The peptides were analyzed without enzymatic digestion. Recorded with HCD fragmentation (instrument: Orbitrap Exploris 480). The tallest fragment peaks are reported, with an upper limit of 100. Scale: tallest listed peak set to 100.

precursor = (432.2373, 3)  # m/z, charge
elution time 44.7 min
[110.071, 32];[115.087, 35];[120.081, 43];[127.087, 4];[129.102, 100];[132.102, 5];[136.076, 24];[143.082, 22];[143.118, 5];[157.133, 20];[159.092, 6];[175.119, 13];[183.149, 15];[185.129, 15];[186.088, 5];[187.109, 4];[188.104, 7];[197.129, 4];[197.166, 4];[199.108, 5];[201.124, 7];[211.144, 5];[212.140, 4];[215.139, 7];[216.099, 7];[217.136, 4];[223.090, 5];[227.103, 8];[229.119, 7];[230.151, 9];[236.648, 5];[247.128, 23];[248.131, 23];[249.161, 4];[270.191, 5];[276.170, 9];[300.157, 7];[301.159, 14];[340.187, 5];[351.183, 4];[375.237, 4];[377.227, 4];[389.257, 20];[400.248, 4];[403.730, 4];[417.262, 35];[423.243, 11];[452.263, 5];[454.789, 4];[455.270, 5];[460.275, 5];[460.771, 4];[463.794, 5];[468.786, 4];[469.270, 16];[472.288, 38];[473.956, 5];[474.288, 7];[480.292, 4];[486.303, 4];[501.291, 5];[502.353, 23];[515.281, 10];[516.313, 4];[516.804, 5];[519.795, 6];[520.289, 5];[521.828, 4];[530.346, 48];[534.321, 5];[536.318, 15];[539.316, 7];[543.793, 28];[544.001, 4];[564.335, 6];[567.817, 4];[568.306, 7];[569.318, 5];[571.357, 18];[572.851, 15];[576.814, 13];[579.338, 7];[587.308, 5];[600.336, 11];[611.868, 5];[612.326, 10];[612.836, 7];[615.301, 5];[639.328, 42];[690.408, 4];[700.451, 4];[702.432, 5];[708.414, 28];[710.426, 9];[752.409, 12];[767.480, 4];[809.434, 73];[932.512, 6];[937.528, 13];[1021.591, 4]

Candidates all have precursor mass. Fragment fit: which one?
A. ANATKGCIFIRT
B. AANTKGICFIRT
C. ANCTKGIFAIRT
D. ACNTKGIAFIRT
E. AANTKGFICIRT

(B)
Matched b and y fragment ions: 10 for A, 12 for B, 4 for C, 4 for D and 10 for E.

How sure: 99%
Assignments: 276.170 [y2]; 389.257 [y3]; 536.318 [y4]; 639.328 [y5]; 752.409 [y6]; 809.434 [y7]; 937.528 [y8]; 469.270 [y8^2+]; 519.795 [y9^2+]; 576.814 [y10^2+]; 612.326 [y11^2+]; 143.082 [b2]; 567.817 [y10-H2O^2+]; 568.306 [y10-NH3^2+]; 115.087 [a2]; 120.081 [immonium F]
Likely also present: RIFILGPSHHVPLSR, charge 4, m/z 433.01; its peaks: 175.119 [y1]; 270.191 [b2]; 375.237 [y3]; 417.262 [b3]; 472.288 [y4]; 530.346 [b4]; 571.357 [y5]; 700.451 [b6]; 708.414 [y6]; 932.512 [y8]; 1021.591 [b9]